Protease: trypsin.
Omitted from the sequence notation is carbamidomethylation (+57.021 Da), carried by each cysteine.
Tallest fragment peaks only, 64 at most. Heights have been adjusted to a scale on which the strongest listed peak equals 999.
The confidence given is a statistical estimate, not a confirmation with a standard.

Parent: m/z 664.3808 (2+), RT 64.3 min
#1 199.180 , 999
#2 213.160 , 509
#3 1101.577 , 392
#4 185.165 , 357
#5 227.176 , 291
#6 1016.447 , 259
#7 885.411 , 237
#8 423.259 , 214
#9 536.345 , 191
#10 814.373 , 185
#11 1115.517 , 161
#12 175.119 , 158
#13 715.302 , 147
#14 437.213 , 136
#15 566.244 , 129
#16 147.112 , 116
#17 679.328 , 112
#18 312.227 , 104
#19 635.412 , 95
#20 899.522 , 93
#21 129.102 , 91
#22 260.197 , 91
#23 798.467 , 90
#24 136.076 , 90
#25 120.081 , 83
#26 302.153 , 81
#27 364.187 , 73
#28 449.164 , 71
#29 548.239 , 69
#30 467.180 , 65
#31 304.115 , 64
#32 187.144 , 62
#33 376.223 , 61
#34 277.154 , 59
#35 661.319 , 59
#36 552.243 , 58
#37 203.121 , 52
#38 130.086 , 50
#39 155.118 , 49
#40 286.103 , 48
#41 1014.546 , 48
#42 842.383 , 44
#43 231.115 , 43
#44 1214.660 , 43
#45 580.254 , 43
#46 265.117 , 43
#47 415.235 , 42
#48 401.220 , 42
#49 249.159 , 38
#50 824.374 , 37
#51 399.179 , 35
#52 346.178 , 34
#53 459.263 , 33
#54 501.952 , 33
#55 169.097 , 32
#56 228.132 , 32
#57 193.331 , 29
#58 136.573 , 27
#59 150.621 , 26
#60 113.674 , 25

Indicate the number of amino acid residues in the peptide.
It has 11 residues.

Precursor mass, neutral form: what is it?
The expression (m/z − 1.00728) × 2 evaluates to 1326.747 Da.

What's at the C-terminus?
Lysine, written K.

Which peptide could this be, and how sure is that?
LLSDTYVLYLK (confident)

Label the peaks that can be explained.
129.102: y1-H2O+, 130.086: y1-NH3+, 136.076: imm. Y, 147.112: y1+, 199.180: a2+, 227.176: b2+, 249.159: internal LY-CO, 260.197: y2+, 265.117: internal TY, 277.154: internal LY, 286.103: internal SDT-H2O, 304.115: internal SDT, 364.187: internal TYV, 376.223: internal YVL, 423.259: y3+, 536.345: y4+, 635.412: y5+, 798.467: y6+, 899.522: y7+, 1014.546: y8+, 1101.577: y9+, 1214.660: y10+
Further peaks fit a co-eluting peptide: VLVMAVYDFDR [z=2] - 175.119: y1+, 213.160: b2+, 312.227: b3+, 437.213: y3+, 552.243: y4+, 715.302: y5+, 814.373: y6+, 885.411: y7+, 1016.447: y8+, 1115.517: y9+